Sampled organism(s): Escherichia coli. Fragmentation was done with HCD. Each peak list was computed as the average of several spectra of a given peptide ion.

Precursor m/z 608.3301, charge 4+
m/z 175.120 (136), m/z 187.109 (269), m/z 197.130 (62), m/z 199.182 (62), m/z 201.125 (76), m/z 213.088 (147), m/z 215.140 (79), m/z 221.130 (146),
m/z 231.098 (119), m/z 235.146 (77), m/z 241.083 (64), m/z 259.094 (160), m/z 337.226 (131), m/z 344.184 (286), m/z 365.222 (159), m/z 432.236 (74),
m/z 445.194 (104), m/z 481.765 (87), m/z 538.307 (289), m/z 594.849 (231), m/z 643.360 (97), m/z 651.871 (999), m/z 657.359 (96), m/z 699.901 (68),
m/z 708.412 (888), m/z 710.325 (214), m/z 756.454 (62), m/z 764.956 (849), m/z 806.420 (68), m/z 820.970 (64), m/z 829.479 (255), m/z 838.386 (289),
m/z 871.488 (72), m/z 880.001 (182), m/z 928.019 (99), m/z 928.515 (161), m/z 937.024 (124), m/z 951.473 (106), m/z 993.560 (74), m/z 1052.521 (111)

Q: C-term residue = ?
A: Arginine, i.e. R.

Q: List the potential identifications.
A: SVEELNTELLNLLREQFNLR - very high

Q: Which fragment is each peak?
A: 175.12 -> y1, 187.11 -> b2, 213.09 -> int. TE-H2O, 231.10 -> int. TE, 241.08 -> int. EE-H2O, 259.09 -> int. EE, 344.18 -> int. TEL, 445.19 -> b4, 481.77 -> y7²⁺, 538.31 -> y8²⁺, 594.85 -> y9²⁺, 643.36 -> y10-NH3²⁺, 651.87 -> y10²⁺, 699.90 -> y11-NH3²⁺, 708.41 -> y11²⁺, 764.96 -> y12²⁺, 806.42 -> y6, 820.97 -> y13-NH3²⁺, 829.48 -> y13²⁺, 871.49 -> y14-NH3²⁺, 880.00 -> y14²⁺, 928.02 -> y15-H2O²⁺, 928.52 -> y15-NH3²⁺, 937.02 -> y15²⁺, 993.56 -> y16²⁺